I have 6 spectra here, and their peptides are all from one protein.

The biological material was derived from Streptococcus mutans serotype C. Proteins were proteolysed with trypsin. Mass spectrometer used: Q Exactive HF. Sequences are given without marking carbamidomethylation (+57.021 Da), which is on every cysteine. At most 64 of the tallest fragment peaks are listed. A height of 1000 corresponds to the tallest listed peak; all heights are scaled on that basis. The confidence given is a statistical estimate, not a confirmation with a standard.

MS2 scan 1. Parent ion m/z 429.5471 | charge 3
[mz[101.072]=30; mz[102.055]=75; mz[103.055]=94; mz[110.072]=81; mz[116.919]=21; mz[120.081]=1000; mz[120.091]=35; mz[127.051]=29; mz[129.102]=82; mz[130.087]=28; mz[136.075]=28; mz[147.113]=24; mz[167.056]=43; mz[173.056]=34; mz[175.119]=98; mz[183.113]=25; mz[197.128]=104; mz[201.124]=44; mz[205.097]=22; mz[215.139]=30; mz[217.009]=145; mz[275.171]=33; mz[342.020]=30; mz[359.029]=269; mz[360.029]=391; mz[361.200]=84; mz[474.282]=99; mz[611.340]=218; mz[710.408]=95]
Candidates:
1. FGDEQVHIWR (0.99)
Marked peaks:
| m/z | ion |
|---|---|
| 101.072 | immonium Q |
| 102.055 | immonium E |
| 110.072 | immonium H |
| 120.081 | immonium F |
| 173.056 | internal GD |
| 175.119 | y1 |
| 205.097 | b2 |
| 361.200 | y2 |
| 474.282 | y3 |
| 611.340 | y4 |
| 710.408 | y5 |

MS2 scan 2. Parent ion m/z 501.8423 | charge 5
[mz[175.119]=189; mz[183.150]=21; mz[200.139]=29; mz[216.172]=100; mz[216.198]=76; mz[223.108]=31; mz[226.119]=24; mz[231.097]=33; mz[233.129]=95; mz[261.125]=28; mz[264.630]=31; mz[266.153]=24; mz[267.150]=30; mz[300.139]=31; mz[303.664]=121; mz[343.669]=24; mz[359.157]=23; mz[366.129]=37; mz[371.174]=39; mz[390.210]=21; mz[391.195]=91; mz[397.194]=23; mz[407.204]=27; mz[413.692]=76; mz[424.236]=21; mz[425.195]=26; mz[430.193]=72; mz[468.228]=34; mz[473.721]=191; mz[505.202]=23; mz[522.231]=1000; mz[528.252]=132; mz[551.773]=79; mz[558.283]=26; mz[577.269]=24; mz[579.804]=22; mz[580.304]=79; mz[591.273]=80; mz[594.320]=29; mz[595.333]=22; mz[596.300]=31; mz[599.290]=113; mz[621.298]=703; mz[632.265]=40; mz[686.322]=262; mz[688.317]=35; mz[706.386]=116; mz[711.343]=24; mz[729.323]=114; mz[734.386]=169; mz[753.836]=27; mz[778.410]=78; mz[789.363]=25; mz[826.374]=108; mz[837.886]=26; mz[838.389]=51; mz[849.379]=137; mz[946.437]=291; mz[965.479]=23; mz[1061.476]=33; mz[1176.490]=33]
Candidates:
1. RSYDVLPPAMAKDDPYSAHTDR (0.99)
Marked peaks:
| m/z | ion |
|---|---|
| 175.119 | y1 |
| 200.139 | internal AK |
| 233.129 | internal PY-CO |
| 261.125 | internal PY |
| 264.630 | y4(2+) |
| 300.139 | internal PAM |
| 343.669 | y6(2+) |
| 359.157 | internal KDD |
| 366.129 | internal SYD |
| 371.174 | internal PAMA |
| 391.195 | y3 |
| 397.194 | internal PPAM |
| 407.204 | b3 |
| 425.195 | y7(2+) |
| 430.193 | internal AKDD |
| 468.228 | internal PPAMA |
| 473.721 | y8(2+) |
| 505.202 | b4-NH3 |
| 522.231 | b4 |
| 528.252 | y4 |
| 591.273 | y16(3+) |
| 599.290 | y5 |
| 621.298 | b5 |
| 686.322 | y6 |
| 688.317 | y12(2+) |
| 706.386 | a6 |
| 734.386 | b6 |
| 753.836 | y13(2+) |
| 789.363 | y14(2+) |
| 837.886 | y15(2+) |
| 838.389 | y15(2+) iso1 |
| 849.379 | y7 |
| 946.437 | y8 |
| 1061.476 | y9 |
| 1176.490 | y10 |

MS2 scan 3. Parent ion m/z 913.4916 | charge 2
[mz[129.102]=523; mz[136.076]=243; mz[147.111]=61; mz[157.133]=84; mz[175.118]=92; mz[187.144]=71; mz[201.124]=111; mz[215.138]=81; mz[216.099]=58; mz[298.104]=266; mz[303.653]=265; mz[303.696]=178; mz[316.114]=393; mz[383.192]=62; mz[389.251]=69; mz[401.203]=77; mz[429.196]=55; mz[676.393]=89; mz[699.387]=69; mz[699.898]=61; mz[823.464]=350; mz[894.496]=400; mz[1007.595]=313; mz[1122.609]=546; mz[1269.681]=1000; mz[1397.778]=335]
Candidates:
1. EADIKFDLAFTSVLTR (0.99)
Marked peaks:
| m/z | ion |
|---|---|
| 175.118 | y1 |
| 187.144 | internal LT-CO |
| 215.138 | internal LT |
| 298.104 | b3-H2O |
| 316.114 | b3 |
| 389.251 | y3 |
| 401.203 | a4 |
| 429.196 | b4 |
| 676.393 | y6 |
| 699.387 | y12(2+) |
| 823.464 | y7 |
| 894.496 | y8 |
| 1007.595 | y9 |
| 1122.609 | y10 |
| 1269.681 | y11 |
| 1397.778 | y12 |

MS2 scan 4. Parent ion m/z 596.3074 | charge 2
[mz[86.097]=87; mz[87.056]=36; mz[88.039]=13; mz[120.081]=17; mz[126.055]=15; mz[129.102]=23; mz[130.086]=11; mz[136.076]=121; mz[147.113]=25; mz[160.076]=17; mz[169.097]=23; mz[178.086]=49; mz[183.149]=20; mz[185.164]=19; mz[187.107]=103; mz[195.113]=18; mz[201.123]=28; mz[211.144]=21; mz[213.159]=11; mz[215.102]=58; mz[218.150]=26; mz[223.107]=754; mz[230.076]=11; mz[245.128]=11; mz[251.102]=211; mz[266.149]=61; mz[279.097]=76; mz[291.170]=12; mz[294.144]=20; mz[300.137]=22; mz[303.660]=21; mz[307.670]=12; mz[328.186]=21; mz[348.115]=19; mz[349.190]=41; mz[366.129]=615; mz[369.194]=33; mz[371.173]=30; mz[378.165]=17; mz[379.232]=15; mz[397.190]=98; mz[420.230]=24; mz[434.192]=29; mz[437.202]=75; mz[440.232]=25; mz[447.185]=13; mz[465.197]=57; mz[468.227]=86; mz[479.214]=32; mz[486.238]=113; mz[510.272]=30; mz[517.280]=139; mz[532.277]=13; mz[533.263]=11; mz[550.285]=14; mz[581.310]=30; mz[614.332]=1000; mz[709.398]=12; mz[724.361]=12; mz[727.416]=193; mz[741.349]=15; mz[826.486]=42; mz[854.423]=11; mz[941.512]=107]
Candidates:
1. SYDVLPPAMAK (0.99)
Marked peaks:
| m/z | ion |
|---|---|
| 86.097 | immonium L/I |
| 88.039 | immonium D |
| 129.102 | y1-H2O |
| 130.086 | y1-NH3 |
| 136.076 | immonium Y |
| 147.113 | y1 |
| 169.097 | internal PA |
| 183.149 | internal LP-CO |
| 185.164 | internal VL-CO |
| 187.107 | internal DV-CO |
| 195.113 | internal PP |
| 201.123 | y2-NH3 |
| 211.144 | internal LP |
| 213.159 | internal VL |
| 215.102 | internal DV |
| 218.150 | y2 |
| 223.107 | a2 |
| 251.102 | b2 |
| 266.149 | internal PPA |
| 279.097 | internal YD |
| 300.137 | internal PAM |
| 307.670 | y6(2+) |
| 328.186 | internal DVL |
| 348.115 | b3-H2O |
| 349.190 | y3 |
| 366.129 | b3 |
| 371.173 | internal PAMA |
| 378.165 | internal YDV |
| 379.232 | internal LPPA |
| 397.190 | internal PPAM |
| 420.230 | y4 |
| 437.202 | a4 |
| 447.185 | b4-H2O |
| 465.197 | b4 |
| 468.227 | internal PPAMA |
| 517.280 | y5 |
| 614.332 | y6 |
| 727.416 | y7 |
| 826.486 | y8 |
| 941.512 | y9 |

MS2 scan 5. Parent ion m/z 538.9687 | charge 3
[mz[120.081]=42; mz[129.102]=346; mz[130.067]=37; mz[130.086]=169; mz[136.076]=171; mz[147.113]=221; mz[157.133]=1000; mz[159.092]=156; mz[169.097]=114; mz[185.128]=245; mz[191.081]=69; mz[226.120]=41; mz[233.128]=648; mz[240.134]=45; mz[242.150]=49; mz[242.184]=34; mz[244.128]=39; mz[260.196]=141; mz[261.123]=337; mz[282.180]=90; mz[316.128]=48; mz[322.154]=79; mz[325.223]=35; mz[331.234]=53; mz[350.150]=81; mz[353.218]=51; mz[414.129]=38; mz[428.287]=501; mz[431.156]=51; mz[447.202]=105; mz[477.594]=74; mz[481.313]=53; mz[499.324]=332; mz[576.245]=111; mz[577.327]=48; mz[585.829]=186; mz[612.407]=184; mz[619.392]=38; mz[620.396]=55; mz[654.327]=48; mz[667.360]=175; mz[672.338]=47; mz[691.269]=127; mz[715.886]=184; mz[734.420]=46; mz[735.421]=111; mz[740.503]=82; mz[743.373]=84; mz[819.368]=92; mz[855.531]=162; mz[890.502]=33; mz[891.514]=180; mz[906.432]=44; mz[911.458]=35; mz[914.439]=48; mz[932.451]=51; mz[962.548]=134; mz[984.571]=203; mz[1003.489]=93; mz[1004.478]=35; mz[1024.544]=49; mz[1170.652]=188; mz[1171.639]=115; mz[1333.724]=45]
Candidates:
1. ALPYWEDKIAPALK (0.99)
Marked peaks:
| m/z | ion |
|---|---|
| 129.102 | y1-H2O |
| 130.086 | y1-NH3 |
| 136.076 | immonium Y |
| 147.113 | y1 |
| 157.133 | a2 |
| 159.092 | immonium W |
| 169.097 | internal AP |
| 185.128 | b2 |
| 233.128 | internal PY-CO |
| 240.134 | internal APA |
| 244.128 | internal DK |
| 260.196 | y2 |
| 261.123 | internal PY |
| 282.180 | b3 |
| 316.128 | internal WE |
| 322.154 | internal YW-CO |
| 331.234 | y3 |
| 350.150 | internal YW |
| 353.218 | internal IAPA |
| 428.287 | y4 |
| 431.156 | internal WED |
| 447.202 | internal PYW |
| 477.594 | y12(3+) |
| 499.324 | y5 |
| 576.245 | internal PYWE |
| 585.829 | y10(2+) |
| 612.407 | y6 |
| 667.360 | y11(2+) |
| 691.269 | internal PYWED |
| 715.886 | y12(2+) |
| 740.503 | y7 |
| 819.368 | internal PYWEDK |
| 855.531 | y8 |
| 984.571 | y9 |
| 1003.489 | b8 |
| 1170.652 | y10 |
| 1333.724 | y11 |

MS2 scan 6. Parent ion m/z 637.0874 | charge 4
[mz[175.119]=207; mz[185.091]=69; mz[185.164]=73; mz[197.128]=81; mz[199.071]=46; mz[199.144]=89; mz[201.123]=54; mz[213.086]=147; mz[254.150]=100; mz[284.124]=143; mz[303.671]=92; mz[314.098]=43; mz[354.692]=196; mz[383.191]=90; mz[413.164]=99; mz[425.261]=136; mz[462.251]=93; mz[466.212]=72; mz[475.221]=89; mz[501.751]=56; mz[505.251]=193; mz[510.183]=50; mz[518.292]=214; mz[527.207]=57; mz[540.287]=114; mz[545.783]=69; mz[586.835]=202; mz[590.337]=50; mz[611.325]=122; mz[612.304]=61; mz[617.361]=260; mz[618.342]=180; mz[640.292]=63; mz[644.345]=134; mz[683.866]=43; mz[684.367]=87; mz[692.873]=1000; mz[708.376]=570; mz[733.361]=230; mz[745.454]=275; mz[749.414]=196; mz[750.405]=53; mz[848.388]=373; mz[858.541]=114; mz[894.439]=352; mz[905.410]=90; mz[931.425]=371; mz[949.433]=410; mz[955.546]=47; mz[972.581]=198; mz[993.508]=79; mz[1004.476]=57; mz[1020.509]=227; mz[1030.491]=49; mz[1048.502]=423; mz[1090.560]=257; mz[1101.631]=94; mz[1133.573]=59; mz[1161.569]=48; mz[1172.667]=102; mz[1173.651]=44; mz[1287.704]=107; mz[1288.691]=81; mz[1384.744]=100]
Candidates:
1. RYANLDDTVIPDAENLKVTLER (0.99)
Marked peaks:
| m/z | ion |
|---|---|
| 175.119 | y1 |
| 185.091 | internal PD-CO |
| 201.123 | internal TV |
| 213.086 | internal PD |
| 284.124 | internal PDA |
| 413.164 | internal PDAE |
| 462.251 | y12(3+) |
| 466.212 | b8-H2O(2+) |
| 475.221 | b8(2+) |
| 505.251 | b4 |
| 518.292 | y4 |
| 527.207 | internal PDAEN |
| 586.835 | y10(2+) |
| 617.361 | y5 |
| 640.292 | internal PDAENL |
| 644.345 | y11(2+) |
| 683.866 | y12-H2O(2+) |
| 684.367 | y12-NH3(2+) |
| 692.873 | y12(2+) |
| 733.361 | b6 |
| 745.454 | y6 |
| 749.414 | y13(2+) |
| 848.388 | b7 |
| 858.541 | y7 |
| 931.425 | b8-H2O |
| 949.433 | b8 |
| 955.546 | y8-NH3 |
| 972.581 | y8 |
| 1020.509 | a9 |
| 1030.491 | b9-H2O |
| 1048.502 | b9 |
| 1101.631 | y9 |
| 1172.667 | y10 |
| 1384.744 | y12 |
Likely also present: VVCTGDFKFDWTPVGEPADIHR, charge 4, m/z 637.31; its peaks: b2 199.144, y3 425.261, y4 540.287, y5 611.325, y6 708.376, y8 894.439, y9 993.508, y10 1090.560

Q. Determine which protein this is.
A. 2,3-bisphosphoglycerate-dependent phosphoglycerate mutase (gpmA, P59161).

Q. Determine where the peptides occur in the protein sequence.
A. EADIKFDLAFTSVLTR (45-60), FGDEQVHIWR (105-114), RSYDVLPPAMAKDDPYSAHTDR (115-136), SYDVLPPAMAK (116-126), RYANLDDTVIPDAENLKVTLER (137-158), ALPYWEDKIAPALK (159-172).

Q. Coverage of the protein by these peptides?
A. The coverage comes to 84 of 230 residues, or 37%.